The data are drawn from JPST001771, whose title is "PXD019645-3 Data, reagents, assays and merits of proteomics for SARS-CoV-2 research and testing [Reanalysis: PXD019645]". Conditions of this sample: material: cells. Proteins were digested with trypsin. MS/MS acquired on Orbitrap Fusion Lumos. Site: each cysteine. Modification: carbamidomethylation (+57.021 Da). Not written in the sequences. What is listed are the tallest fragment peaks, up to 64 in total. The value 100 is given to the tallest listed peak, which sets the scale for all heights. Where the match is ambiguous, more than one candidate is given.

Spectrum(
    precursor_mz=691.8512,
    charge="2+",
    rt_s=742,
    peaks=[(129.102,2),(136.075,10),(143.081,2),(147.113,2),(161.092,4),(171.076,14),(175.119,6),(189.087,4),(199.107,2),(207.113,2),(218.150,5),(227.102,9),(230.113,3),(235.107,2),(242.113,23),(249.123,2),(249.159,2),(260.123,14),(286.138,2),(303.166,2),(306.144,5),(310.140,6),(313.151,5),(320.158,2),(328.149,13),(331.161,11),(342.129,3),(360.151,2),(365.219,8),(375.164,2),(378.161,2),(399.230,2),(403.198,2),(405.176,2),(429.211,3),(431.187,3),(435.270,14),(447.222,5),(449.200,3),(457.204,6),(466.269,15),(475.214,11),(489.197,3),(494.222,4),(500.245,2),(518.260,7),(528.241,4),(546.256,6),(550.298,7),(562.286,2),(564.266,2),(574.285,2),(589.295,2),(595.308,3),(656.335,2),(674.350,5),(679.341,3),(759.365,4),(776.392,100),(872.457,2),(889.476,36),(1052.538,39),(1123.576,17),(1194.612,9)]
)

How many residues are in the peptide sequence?
It contains 12 residues.

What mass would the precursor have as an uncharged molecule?
Evaluating 2 × (m/z − 1.00728) gives 1381.688 Da.

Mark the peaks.
immonium Y (136.075); int AA (143.081); a2 (161.092); b2-18 (171.076); y1 (175.119); b2 (189.087); int PE-28 (199.107); int AY-28 (207.113); int PE (227.102); int SAA (230.113); int AY (235.107); b3-18 (242.113); b3 (260.123); a4 (303.166); int AAY (306.144); b4-18 (313.151); b4 (331.161); int PED (342.129); y3 (435.270); int PEDF (489.197); b5 (494.222); y8-17^2+ (518.260); y4 (550.298); y9^2+ (562.286); b6-18 (589.295); y5 (679.341); y6-17 (759.365); y6 (776.392); y7-17 (872.457); y7 (889.476); y8 (1052.538); y9 (1123.576); y10 (1194.612)

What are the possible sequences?
TSAAYLPEDFIR, very high, 99%

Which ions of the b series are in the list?
b2, b3, b4 and b5.

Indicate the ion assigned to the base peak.
That's y6 at m/z 776.392, in other words the last 6 residues (PEDFIR), charge 1+.

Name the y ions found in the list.
y1, y3, y4, y5, y6, y7, y8, y9 and y10.